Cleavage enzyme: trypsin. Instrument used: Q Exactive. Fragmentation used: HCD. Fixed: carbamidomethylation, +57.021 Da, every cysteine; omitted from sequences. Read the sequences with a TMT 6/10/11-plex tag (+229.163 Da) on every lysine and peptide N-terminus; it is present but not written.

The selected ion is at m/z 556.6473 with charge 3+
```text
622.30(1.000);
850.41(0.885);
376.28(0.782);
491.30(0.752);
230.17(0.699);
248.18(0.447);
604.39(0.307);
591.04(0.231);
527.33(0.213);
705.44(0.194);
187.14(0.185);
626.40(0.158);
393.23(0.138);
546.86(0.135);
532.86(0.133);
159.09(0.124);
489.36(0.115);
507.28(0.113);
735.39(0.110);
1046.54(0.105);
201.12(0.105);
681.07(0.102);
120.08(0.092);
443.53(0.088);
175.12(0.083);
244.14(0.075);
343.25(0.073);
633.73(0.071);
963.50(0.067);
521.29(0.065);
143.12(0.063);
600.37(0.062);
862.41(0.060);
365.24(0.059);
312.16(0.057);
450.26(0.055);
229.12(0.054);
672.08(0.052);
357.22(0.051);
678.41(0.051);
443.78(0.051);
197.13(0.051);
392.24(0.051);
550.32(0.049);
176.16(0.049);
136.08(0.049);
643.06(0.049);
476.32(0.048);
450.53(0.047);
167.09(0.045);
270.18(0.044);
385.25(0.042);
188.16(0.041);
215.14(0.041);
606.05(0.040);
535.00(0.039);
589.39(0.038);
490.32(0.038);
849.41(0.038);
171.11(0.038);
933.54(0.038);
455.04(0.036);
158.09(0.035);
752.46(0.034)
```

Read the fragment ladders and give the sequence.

Precursor m/z 556.6473 at 3+ works out to 1666.920 Da neutral mass.

Here is the y series, read from the C-terminus and starting from water plus a proton (19.018):
y1 376.28: +357.26 = K(+229.16)
y2 491.30: +115.02 = D
y3 604.39: +113.09 = L/I
y4 705.44: +101.05 = T
y6 933.54: +228.10 = a gap, perhaps D + L/I, or E + V, or M + P, or N + N
Remaining mass between the last y ion and MH+: 734.39 = a gap (residues unknown)

b-ion ladder, read starting at the N-terminus, from a single proton (1.007):
b1 393.23: +392.22 = Y with the terminal +229.16
b2 507.28: +114.05 = N
b3 622.30: +115.02 = D
b4 735.39: +113.09 = L/I
b5 850.41: +115.02 = D
b6 963.50: +113.09 = L/I

So the match is YNDIDLTIDK, and its mass works out to 1666.918 Da. Note that the steps do not separate L from I.

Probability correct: 0.99
Fragment annotation: 622.30 = b3 | 850.41 = b5 | 376.28 = y1 | 491.30 = y2 | 230.17 = whole tag | 604.39 = y3 | 705.44 = y4 | 187.14 = internal LT-28 | 393.23 = b1 | 507.28 = b2 | 735.39 = b4 | 1046.54 = b7-18 | 201.12 = internal DI-28 | 963.50 = b6 | 365.24 = a1 | 229.12 = internal DI | 197.13 = internal LT-18 | 136.08 = imm(Y) | 215.14 = internal LT | 933.54 = y6